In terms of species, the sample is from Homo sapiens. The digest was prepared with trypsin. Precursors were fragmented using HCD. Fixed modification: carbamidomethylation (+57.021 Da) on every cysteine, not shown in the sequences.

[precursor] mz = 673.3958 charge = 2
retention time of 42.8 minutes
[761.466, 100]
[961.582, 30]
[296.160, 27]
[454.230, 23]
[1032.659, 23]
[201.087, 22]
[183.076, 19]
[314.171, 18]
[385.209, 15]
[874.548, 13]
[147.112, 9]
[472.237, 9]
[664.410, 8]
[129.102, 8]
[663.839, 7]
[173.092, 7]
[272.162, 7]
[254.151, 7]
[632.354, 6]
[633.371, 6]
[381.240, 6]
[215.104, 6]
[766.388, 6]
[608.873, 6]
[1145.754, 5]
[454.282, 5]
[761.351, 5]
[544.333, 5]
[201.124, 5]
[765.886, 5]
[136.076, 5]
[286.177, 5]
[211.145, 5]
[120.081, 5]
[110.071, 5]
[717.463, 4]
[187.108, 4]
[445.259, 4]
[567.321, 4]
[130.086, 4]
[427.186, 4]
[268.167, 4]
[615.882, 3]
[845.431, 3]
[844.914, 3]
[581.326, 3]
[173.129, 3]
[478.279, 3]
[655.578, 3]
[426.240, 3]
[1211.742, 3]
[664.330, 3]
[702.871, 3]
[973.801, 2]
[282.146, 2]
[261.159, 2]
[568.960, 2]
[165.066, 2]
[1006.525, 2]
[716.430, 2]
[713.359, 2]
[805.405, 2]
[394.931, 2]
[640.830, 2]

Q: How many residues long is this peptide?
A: It has 13 residues.

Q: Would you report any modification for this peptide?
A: Yes. The peptide carries the following: acetylation on the N-terminus.

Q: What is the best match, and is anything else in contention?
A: [Acetyl]-ASLASLPPLHVAK, probability 0.99

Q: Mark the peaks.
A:
H immonium	110.071
y1-H2O	129.102
y1-NH3	130.086
y1	147.112
a2	173.092
b2-H2O	183.076
b2	201.087
y2-NH3	201.124
LP internal	211.145
SLA-H2O internal	254.151
SLA internal	272.162
a3	286.177
b3-H2O	296.160
b3	314.171
y7(2+)	381.240
b4	385.209
b5-H2O	454.230
y4	454.282
b5	472.237
b6-H2O	567.321
y6	664.410
y7	761.466
y8	874.548
y9	961.582